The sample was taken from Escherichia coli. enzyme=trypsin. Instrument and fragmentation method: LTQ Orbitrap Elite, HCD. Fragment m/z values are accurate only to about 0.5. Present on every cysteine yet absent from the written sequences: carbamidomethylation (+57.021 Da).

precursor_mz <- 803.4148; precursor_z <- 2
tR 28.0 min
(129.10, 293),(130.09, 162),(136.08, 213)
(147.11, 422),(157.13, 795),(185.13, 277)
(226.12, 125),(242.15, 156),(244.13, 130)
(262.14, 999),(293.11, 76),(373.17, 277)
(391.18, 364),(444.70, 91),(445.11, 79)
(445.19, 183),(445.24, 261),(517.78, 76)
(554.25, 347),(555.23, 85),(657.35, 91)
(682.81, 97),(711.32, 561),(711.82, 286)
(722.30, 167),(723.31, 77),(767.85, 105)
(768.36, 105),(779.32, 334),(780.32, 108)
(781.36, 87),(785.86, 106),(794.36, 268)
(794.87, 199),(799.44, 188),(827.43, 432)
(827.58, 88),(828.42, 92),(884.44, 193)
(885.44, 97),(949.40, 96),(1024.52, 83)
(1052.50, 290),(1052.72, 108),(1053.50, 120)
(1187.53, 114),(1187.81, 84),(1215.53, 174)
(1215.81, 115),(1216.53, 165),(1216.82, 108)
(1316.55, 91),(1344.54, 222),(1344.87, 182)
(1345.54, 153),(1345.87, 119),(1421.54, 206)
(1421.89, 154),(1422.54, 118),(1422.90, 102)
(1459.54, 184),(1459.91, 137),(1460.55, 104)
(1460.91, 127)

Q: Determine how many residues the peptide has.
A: Peptide length = 16 residues.

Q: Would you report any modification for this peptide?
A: Nope.

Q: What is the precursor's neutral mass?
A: 1604.815 Da, where the mass equals 2 times (m/z − 1.00728).

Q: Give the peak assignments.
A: 147.11 = y1; 262.14 = y2; 391.18 = y3; 554.25 = y4; 722.30 = y6; 779.32 = y7; 949.40 = y9; 682.81 = y13++; 1421.54 = y14; 711.32 = y14++; 767.85 = y15++; 185.13 = b2; 242.15 = b3; 657.35 = b7; 827.43 = b9; 884.44 = b10; 1052.50 = b12; 1215.53 = b13; 1344.54 = b14; 1459.54 = b15; 129.10 = y1-H2O; 244.13 = y2-H2O; 373.17 = y3-H2O; 517.78 = b12-H2O++; 157.13 = a2; 799.44 = a9; 1024.52 = a12; 794.36 = prec-H2O++; 136.08 = imm. Y; 555.23 = y4 isotope; 723.31 = y6 isotope; 780.32 = y7 isotope; 885.44 = b10 isotope

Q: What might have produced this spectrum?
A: AIGTTGRGIGPAYEDK
Conf.: 0.99